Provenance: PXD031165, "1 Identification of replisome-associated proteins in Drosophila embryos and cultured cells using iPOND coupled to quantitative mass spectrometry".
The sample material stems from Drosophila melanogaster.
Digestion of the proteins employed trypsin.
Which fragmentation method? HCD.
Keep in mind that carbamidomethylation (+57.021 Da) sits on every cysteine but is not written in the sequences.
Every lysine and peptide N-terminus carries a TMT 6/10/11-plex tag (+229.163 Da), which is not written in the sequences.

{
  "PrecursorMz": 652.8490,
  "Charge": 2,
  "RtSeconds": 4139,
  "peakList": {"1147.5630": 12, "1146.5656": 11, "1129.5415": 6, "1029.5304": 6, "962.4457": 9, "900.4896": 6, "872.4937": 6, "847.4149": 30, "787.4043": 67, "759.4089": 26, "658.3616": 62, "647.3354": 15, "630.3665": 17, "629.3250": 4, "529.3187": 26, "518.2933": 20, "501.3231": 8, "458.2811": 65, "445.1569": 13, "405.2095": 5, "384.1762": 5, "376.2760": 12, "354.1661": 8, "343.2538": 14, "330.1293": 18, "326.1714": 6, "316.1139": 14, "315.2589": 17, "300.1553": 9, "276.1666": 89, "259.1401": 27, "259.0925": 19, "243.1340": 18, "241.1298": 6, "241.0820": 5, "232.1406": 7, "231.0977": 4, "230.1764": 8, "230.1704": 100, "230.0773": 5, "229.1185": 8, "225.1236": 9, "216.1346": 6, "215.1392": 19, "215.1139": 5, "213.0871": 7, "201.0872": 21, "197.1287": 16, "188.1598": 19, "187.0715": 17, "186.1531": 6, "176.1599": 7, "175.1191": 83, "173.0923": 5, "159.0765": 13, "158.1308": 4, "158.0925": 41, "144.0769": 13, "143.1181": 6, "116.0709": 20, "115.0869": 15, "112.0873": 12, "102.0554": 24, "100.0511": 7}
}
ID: LDAEELETR
Probability: 0.99
PTMs: only the fixed ones
Error: +0.9 ppm
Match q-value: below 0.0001
Source protein: Nucleosome-remodeling factor subunit NURF301 (E(bx), Q9W0T1)
Order taken from the database: none
Labelled peaks: E immonium (102.0554) | R-17 immonium (112.0873) | y1-17 (158.0925) | int. DA-28 (159.0765) | int. AE-28 (173.0923) | y1 (175.1191) | int. DA (187.0715) | int. AE (201.0872) | int. ET-18 (213.0871) | int. EL-28 (215.1392) | int. EL-18 (225.1236) | cleaved tag (230.1704) | int. ET (231.0977) | int. EE-18 (241.0820) | int. EL (243.1340) | int. EE (259.0925) | y2-17 (259.1401) | y2 (276.1666) | a1 (315.2589) | int. DAE (316.1139) | int. AEE (330.1293) | b1 (343.2538) | y3 (405.2095) | int. DAEE (445.1569) | b2 (458.2811) | a3 (501.3231) | y4 (518.2933) | b3 (529.3187) | y5-18 (629.3250) | a4 (630.3665) | y5 (647.3354) | b4 (658.3616) | a5 (759.4089) | b5 (787.4043) | y7 (847.4149) | a6 (872.4937) | b6 (900.4896) | y8 (962.4457) | b7 (1029.5304)